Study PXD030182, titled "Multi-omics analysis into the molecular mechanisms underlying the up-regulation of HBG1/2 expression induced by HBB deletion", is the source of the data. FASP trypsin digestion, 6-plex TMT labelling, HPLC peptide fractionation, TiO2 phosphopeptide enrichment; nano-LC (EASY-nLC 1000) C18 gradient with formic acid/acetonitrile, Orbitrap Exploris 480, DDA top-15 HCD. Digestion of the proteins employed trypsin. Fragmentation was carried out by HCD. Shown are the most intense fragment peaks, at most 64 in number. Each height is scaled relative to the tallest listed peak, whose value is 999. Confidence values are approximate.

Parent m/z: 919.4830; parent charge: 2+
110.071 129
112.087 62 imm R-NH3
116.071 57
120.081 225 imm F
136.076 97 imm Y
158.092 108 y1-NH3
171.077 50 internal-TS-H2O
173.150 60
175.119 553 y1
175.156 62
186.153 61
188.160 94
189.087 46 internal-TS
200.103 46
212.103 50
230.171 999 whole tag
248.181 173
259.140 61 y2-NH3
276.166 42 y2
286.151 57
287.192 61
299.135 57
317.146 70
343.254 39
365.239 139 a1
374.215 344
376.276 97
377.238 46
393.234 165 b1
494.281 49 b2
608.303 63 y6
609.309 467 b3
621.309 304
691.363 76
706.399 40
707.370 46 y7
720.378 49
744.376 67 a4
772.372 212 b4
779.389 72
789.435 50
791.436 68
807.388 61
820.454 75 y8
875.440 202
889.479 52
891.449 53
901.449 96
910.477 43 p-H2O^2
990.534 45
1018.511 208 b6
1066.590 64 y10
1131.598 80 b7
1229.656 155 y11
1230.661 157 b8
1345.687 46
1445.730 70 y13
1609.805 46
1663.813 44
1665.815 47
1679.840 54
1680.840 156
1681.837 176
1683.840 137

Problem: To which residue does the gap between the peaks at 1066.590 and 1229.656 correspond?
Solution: gap=163.066; residue=tyrosine (Y); residue mass=163.063

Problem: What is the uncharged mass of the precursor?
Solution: That works out to 1836.951 Da: (m/z − 1.00728) × 2.

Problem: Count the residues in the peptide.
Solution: 14 residues.

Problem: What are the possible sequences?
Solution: {"[TMT6plex]-YTDYFVIVSGTSTR": "almost certain"}

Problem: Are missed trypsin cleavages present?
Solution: There are none.

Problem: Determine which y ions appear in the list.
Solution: y1, y2, y6, y7, y8, y10, y11 and y13.

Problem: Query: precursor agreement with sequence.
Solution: Since the calculated m/z is 919.4803, the error works out to +2.9 ppm.

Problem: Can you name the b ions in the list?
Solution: b1, b2, b3, b4, b6, b7 and b8.